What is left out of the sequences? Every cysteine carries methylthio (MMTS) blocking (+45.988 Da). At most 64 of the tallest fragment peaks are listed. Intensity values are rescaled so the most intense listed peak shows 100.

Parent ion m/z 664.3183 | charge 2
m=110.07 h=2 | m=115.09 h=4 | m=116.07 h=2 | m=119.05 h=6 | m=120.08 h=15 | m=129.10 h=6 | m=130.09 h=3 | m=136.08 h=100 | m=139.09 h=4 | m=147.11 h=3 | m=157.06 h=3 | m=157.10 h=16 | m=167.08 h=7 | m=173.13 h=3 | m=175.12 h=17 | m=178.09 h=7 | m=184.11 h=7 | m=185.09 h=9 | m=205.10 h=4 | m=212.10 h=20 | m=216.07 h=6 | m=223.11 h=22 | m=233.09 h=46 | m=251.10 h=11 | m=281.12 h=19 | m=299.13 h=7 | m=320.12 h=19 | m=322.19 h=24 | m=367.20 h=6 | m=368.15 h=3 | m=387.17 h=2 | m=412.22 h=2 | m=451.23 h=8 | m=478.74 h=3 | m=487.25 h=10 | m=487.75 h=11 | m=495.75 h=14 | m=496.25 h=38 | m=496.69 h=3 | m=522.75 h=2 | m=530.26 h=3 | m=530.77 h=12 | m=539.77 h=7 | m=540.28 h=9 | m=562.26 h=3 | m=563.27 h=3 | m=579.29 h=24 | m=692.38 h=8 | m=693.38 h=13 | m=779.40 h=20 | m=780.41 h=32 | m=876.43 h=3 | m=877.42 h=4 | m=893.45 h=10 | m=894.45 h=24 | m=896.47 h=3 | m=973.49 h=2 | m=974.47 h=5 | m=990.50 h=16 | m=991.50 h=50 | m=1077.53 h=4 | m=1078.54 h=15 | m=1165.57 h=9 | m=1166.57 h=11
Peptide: YSSPNSIQEFR
Estimated confidence: 0.99
Mods: none; Mass error: +1.2 ppm; Backbone bonds with an ion: 9 of 10; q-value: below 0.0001; Taxon: Diaphorina citri; Measured neutral mass: 1326.622 Da
Annotation: 120.08 immonium F; 136.08 immonium Y; 157.10 internal SP-CO; 167.08 internal SP-H2O; 175.12 y1; 184.11 internal PN-CO; 185.09 internal SP; 212.10 internal PN; 223.11 a2; 233.09 b2-H2O; 251.10 b2; 281.12 internal SPN-H2O; 299.13 internal SPN; 320.12 b3-H2O; 322.19 y2; 412.22 internal PNSI; 451.23 y3; 495.75 y8++; 530.26 y9-H2O++; 540.28 internal PNSIQ; 562.26 y4-NH3; 579.29 y4; 692.38 y5; 779.40 y6; 893.45 y7; 990.50 y8; 1077.53 y9

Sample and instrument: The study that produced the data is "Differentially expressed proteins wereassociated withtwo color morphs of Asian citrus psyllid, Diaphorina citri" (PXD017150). The specimen is from Diaphorina citri. For digestion, trypsin was used. Instrument: Q Exactive.